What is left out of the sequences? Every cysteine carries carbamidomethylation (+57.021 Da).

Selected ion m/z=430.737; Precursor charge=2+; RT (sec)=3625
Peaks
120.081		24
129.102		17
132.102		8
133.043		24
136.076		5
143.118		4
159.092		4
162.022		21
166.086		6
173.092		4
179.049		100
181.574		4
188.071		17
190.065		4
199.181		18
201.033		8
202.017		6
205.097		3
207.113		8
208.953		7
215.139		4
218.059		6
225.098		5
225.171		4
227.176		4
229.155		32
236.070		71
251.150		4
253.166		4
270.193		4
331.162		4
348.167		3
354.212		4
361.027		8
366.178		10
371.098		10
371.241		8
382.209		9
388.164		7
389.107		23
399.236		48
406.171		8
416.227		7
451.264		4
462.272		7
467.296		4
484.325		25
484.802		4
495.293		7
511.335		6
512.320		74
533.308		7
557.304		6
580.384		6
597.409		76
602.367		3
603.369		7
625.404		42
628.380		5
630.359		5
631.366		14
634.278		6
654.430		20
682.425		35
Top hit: RLELLGC (almost certain, 99%)
Monoisotopic mass: 859.4586 Da
Protein: Lactadherin (MFGE8, Q08431)
Location: 381-387
Neutral mass: 859.459 Da
Order not shown by the fragments: R1-L2
Assignments: 133.043 = imm(C(cam)), 179.049 = y1, 199.181 = int(LL-CO), 218.059 = y2-H2O, 227.176 = int(LL), 236.070 = y2, 253.166 = b2-NH3, 270.193 = b2, 371.241 = a3, 382.209 = b3-NH3, 399.236 = b3, 484.325 = a4, 495.293 = b4-NH3, 512.320 = b4, 597.409 = a5, 625.404 = b5, 654.430 = a6, 682.425 = b6

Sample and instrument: In terms of species, the sample is from Homo sapiens. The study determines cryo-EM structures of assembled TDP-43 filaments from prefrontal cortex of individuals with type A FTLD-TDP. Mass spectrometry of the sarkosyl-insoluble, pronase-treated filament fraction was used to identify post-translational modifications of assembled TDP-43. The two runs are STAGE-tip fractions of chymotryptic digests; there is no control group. Cleaved with chymotrypsin. Measured on Orbitrap Eclipse (HCD).